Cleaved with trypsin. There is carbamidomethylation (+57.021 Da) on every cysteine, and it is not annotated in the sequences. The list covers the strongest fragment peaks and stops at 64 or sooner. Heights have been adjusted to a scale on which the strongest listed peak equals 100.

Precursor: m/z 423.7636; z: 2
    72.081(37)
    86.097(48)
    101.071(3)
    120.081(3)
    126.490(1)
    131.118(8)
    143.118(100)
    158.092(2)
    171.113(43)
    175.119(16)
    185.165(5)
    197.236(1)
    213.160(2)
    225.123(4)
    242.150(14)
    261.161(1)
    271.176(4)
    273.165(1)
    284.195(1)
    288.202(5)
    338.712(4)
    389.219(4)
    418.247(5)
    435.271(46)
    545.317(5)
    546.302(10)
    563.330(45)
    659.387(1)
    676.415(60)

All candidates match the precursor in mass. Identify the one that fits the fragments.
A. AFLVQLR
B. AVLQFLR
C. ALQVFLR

Answer: B (AVLQFLR).

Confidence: 0.99
Annotation:
* 72.08 = immonium V
* 86.10 = immonium L/I
* 101.07 = immonium Q
* 120.08 = immonium F
* 143.12 = a2
* 158.09 = y1-NH3
* 171.11 = b2
* 175.12 = y1
* 185.17 = internal VL-CO
* 213.16 = internal VL
* 242.15 = internal LQ
* 261.16 = internal FL
* 271.18 = y2-NH3
* 284.20 = b3
* 288.20 = y2
* 338.71 = y5++
* 389.22 = internal LQF
* 418.25 = y3-NH3
* 435.27 = y3
* 545.32 = y4-H2O
* 546.30 = y4-NH3
* 563.33 = y4
* 659.39 = y5-NH3
* 676.42 = y5